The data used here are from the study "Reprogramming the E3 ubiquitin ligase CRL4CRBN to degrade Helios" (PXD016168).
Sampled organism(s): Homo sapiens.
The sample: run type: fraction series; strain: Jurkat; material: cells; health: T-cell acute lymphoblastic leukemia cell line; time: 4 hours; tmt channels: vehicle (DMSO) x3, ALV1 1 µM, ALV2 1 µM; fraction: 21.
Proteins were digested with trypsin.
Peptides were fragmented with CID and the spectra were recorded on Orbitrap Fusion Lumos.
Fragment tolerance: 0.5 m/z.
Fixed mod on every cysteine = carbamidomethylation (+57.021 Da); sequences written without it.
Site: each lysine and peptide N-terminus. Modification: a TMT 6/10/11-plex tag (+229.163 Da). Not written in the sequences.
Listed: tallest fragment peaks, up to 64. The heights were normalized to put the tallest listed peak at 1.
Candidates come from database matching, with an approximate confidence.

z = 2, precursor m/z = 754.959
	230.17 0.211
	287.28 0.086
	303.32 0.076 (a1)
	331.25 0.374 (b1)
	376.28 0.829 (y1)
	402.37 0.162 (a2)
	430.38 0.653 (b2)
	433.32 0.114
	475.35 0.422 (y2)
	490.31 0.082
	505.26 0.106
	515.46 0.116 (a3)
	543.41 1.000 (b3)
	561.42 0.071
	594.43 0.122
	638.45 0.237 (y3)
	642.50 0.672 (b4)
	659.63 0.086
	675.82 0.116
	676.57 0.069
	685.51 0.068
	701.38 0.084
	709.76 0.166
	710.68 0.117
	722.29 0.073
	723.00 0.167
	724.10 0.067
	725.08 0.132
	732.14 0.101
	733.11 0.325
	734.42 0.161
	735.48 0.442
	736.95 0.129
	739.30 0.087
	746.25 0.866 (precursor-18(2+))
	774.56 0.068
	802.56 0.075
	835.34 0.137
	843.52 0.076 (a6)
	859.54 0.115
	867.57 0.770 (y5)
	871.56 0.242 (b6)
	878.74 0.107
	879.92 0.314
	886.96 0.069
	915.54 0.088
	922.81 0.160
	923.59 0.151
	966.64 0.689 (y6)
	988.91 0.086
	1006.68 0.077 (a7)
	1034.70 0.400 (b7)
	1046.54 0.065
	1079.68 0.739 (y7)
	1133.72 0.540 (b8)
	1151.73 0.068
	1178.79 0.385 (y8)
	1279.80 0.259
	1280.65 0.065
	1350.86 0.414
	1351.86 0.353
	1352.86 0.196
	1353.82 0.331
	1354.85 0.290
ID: TVLVDNYVK
Probability correct: 0.99
Other possibilities: -
Elemental formula: C64[13C]8H119N13[15N]2O19
Calculated mass: 1507.9016 Da
Peptide ends: one end was not made by the enzyme
Order not fixed by the main ion series: D5-N6